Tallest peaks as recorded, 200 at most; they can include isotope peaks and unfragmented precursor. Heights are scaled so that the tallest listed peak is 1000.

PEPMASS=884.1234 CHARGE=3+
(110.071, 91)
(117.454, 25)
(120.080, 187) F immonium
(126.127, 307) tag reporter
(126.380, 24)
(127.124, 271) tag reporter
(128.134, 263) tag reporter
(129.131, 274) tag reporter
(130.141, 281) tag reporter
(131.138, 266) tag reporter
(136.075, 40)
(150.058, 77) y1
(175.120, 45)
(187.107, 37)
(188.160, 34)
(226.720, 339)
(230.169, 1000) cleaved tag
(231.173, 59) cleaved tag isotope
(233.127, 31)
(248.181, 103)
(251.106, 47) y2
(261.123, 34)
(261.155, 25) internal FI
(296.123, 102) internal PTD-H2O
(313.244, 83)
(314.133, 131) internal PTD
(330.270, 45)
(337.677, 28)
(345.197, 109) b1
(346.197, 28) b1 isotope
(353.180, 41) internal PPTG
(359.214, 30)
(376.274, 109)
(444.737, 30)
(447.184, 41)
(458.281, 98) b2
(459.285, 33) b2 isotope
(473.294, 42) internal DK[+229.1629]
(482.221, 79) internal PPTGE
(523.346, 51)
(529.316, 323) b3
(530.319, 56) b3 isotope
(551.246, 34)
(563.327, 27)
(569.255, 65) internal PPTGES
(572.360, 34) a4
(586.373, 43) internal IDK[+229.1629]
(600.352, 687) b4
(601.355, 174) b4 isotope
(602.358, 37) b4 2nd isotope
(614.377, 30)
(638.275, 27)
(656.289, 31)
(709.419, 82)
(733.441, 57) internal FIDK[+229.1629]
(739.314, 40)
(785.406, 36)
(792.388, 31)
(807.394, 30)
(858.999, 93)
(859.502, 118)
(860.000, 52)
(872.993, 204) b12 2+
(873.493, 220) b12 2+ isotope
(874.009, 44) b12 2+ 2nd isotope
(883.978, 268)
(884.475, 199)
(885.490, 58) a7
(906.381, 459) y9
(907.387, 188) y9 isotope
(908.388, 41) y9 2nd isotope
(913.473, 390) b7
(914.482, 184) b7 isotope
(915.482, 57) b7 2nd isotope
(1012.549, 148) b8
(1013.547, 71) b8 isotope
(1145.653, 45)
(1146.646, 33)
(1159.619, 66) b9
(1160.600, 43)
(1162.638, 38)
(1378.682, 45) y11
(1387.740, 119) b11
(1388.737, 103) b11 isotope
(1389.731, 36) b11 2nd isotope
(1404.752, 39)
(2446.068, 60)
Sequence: [+229.1629]-DLAAPTDVFIDK[+229.1629]PPTGESSTM
Match confidence: secure
PTMs: a TMT 6/10/11-plex tag on the N-terminus and a TMT 6/10/11-plex tag on K12
Chemical formula: C111[13C]8H190N24[15N]2O39S
Calculated monoisotopic mass: 2649.3613 Da
Share of listed intensity explained: 75%
Backbone bonds with an ion: 12 of 20
Observed mass: 2649.348 Da
Peptide ends: one end was not made by the enzyme
Order not shown by the fragments: P5-D7, P13-S19

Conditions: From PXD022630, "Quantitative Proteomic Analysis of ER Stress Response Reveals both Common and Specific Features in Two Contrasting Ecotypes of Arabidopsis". In terms of species, the sample is from Arabidopsis thaliana. The sample: material: whole seedlings. Enzymatic digestion was performed using trypsin. The instrument was Q Exactive, and the fragmentation method was HCD.